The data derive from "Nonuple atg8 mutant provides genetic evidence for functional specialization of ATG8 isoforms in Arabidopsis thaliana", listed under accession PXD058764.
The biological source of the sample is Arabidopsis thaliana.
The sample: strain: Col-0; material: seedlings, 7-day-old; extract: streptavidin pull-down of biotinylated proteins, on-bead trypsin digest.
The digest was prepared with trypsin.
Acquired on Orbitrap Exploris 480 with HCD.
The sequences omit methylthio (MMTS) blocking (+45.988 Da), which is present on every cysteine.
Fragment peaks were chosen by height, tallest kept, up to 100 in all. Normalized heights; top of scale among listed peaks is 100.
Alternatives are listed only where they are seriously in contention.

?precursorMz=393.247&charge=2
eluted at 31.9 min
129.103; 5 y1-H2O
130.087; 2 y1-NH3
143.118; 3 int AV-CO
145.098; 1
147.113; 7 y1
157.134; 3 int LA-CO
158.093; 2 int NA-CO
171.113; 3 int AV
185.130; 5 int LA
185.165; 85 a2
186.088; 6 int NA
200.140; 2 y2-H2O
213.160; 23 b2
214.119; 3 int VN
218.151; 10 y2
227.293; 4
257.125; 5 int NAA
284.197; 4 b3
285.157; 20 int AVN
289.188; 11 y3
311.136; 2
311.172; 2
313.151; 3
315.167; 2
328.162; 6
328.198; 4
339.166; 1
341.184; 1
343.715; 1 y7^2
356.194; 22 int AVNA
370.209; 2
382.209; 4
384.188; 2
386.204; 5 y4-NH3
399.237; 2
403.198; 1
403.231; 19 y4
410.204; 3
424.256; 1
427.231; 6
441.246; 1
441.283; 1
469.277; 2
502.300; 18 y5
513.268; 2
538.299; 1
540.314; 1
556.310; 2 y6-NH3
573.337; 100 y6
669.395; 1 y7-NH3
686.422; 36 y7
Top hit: VLAVNAAK
Confidence: very high, 99%
PTMs: none
Calculated monoisotopic mass: 784.4807 Da
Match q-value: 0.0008
Stretches of unproven order: none